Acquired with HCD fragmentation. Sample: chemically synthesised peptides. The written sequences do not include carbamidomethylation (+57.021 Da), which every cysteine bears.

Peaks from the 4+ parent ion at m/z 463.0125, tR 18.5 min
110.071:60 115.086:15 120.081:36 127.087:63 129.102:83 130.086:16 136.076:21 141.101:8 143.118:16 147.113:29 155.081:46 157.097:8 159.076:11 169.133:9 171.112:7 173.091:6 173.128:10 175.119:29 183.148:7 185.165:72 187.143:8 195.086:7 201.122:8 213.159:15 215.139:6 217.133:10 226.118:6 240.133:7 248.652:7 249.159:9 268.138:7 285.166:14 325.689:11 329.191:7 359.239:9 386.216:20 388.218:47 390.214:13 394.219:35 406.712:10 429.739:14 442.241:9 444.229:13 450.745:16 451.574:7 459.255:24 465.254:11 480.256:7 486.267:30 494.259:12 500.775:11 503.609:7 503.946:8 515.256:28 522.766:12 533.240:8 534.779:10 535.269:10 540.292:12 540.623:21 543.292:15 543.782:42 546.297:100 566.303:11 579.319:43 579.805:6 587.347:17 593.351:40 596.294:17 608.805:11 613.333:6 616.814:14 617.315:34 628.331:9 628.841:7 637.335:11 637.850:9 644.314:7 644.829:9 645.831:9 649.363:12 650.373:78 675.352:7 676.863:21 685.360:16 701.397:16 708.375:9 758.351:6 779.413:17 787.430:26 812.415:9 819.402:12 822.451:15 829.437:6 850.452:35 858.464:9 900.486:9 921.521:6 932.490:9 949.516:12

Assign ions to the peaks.
175.119 = y(1) +R | 359.239 = y(3) +AL | 248.652 = y(4)^2 +H | 593.351 = y(5) +P | 650.373 = y(6) +G | 325.689 = y(6)^2 | 787.430 = y(7) +H | 394.219 = y(7)^2 | 858.464 = y(8) +A | 429.739 = y(8)^2 | 465.254 = y(9)^2 +A | 500.775 = y(10)^2 +A | 579.805 = y(12)^2 +SA | 628.331 = y(13)^2 +P | 676.863 = y(14)^2 +P | 451.574 = y(14)^3 | 503.609 = y(15)^3 +R | 546.297 = y(16)^3 +Q | 579.319 = y(17)^3 +V | 213.159 = b(2) +LV | 249.159 = b(4)^2 +QR | 628.841 = b(13)^2 | 829.437 = b(17)-NH3^2 | 185.165 = a(2) | 110.071 = imm H | 503.946 = y(15)^3 isotope

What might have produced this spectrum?
LVQRPPSAAAAHGPHALR
Match confidence: secure

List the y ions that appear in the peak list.
y1, y3, y4, y5, y6, y7, y8, y9, y10, y12, y13, y14, y15, y16 and y17.